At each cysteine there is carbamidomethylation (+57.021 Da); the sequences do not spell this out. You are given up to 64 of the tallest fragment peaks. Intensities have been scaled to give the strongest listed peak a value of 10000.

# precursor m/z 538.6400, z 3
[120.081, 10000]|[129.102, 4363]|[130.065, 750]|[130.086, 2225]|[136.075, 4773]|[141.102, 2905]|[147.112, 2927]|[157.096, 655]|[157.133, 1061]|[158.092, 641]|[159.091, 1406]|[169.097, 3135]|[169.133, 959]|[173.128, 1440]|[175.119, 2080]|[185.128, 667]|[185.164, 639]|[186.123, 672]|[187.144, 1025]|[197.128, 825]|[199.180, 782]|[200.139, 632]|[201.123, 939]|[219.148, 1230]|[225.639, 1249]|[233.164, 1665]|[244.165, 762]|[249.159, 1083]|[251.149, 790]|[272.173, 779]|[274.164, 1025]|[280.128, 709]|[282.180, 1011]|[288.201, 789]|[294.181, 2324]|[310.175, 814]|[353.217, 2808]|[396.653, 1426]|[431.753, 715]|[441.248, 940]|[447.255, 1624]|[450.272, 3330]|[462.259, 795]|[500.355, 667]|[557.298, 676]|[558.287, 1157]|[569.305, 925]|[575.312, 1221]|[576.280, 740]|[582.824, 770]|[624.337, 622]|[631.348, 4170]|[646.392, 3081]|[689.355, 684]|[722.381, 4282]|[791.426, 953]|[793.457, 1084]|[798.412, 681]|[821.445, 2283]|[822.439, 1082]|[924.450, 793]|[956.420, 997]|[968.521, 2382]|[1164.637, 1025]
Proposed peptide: PAIAPPVFVFQKDKG, probability 99%
PTMs: none
Monoisotopic mass: 1612.8977 Da
Precursor mass error: +0.3 ppm
Intensity explained: 54%
Protein match: Ran-binding protein 3 (RANBP3, Q9H6Z4)
Residues: 10-24
Measured neutral mass: 1612.898 Da
Peak identities: y4 at 447.255; y5 at 575.312; y6 at 722.381; y7 at 821.445; y8 at 968.521; y10 at 1164.637; y10²⁺ at 582.824; y11²⁺ at 631.348; b2 at 169.097; b3 at 282.180; b4 at 353.217; b5 at 450.272; b7 at 646.392; b8 at 793.457; y2-H2O at 186.123; y5-H2O at 557.298; y5-NH3 at 558.287; a2 at 141.102; internal AI-CO at 157.133; internal PV-CO at 169.133; internal AI at 185.128; internal PV at 197.128; internal PPV at 294.181; internal PPVF at 441.248; F immonium at 120.081

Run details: The material is from Homo sapiens. The sample: run type: fraction series; strain: HEK293; material: cells; dose: 1 mg peptide; fraction: 06. Dissociation method: HCD.